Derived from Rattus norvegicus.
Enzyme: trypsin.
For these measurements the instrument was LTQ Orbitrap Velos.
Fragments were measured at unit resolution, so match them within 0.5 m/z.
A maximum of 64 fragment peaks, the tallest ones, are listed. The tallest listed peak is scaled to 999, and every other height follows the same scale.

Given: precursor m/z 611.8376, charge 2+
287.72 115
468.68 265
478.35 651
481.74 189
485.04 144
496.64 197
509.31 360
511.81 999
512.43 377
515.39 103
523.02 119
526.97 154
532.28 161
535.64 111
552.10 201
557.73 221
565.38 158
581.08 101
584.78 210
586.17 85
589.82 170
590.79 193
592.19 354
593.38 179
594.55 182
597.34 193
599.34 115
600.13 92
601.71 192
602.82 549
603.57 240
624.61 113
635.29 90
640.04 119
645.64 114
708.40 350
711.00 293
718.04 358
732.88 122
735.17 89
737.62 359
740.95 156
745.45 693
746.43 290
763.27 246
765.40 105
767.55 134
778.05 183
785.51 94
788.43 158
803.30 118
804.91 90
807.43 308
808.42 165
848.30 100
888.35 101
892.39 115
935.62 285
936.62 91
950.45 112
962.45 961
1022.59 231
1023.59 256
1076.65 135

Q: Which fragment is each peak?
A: 478.35 -> y4, 593.38 -> y5, 708.40 -> y6, 807.43 -> y7, 935.62 -> y8, 1022.59 -> y9, 511.81 -> y9++, 515.39 -> b5, 745.45 -> b7, 892.39 -> b8, 1076.65 -> b10, 602.82 -> precursor-H2O++, 746.43 -> b7 isotope, 808.42 -> y7 isotope, 936.62 -> y8 isotope

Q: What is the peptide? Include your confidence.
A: TVSKVDDFLAK 0.99